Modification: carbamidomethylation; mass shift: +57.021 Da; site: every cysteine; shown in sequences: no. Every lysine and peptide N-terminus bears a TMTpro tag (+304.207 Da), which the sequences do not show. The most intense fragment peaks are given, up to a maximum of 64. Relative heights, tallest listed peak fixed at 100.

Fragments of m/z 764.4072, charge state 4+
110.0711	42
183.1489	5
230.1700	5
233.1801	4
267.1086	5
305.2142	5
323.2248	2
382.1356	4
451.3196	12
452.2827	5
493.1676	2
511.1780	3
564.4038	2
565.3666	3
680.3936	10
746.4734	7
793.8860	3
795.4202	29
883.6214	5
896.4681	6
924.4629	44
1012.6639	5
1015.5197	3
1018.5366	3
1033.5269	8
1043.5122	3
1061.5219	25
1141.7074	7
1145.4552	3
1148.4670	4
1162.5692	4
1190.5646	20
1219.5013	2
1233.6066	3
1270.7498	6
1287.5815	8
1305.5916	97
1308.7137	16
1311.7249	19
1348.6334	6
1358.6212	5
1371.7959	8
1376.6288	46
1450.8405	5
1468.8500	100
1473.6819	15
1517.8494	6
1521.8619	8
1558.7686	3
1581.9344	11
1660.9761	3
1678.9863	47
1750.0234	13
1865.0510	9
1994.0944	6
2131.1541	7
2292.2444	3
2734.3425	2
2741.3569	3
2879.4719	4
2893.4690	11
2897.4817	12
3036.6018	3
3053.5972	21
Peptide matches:
1. FLDDEHEDAPLPTEEEKK, confident, 99%
Monoisotopic mass: 3053.6015 Da | Error: -0.6 ppm | Bonds covered: 17 of 17 | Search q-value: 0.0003 | Protein match: Rap guanine nucleotide exchange factor 4 (Rapgef4, D3KR63) | Position in protein: 289-306 | Protein's organism: Rattus norvegicus | Measured neutral mass: 3053.600 Da | Stretches of unproven order: none
Fragment ions:
110.0711	42 imm. H
183.1489	5 ?
230.1700	5 ?
233.1801	4 ?
267.1086	5 int(EH)
305.2142	5 whole tag
323.2248	2 ?
382.1356	4 int(DEH)
451.3196	12 y1
452.2827	5 b1
493.1676	2 ?
511.1780	3 int(DEHE)
564.4038	2 ?
565.3666	3 b2
680.3936	10 b3
746.4734	7 ?
793.8860	3 b11++
795.4202	29 b4
883.6214	5 y2
896.4681	6 a5
924.4629	44 b5
1012.6639	5 y3
1015.5197	3 ?
1018.5366	3 int(PTEEEK)
1033.5269	8 a6
1043.5122	3 b6-H2O
1061.5219	25 b6
1141.7074	7 y4
1145.4552	3 ?
1148.4670	4 ?
1162.5692	4 a7
1190.5646	20 b7
1219.5013	2 ?
1233.6066	3 ?
1270.7498	6 y5
1287.5815	8 b8-H2O
1305.5916	97 b8
1308.7137	16 ?
1311.7249	19 ?
1348.6334	6 a9
1358.6212	5 b9-H2O
1371.7959	8 y6
1376.6288	46 b9
1450.8405	5 y7-H2O
1468.8500	100 y7
1473.6819	15 b10
1517.8494	6 ?
1521.8619	8 ?
1558.7686	3 ?
1581.9344	11 y8
1660.9761	3 y9-H2O
1678.9863	47 y9
1750.0234	13 y10
1865.0510	9 y11
1994.0944	6 y12
2131.1541	7 y13
2292.2444	3 ?
2734.3425	2 ?
2741.3569	3 ?
2879.4719	4 ?
2893.4690	11 ?
2897.4817	12 ?
3036.6018	3 ?
3053.5972	21 ?

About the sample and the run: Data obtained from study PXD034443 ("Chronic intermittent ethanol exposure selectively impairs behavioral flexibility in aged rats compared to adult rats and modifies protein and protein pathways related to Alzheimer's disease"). In terms of species, the sample is from Rattus norvegicus. Sample conditions: material: hippocampus; time: aged (70 weeks old at start); tmt mix: ethanol gavage and water gavage rats; fraction: 15. Proteins were cut into peptides with trypsin. The instrument used was Q Exactive HF.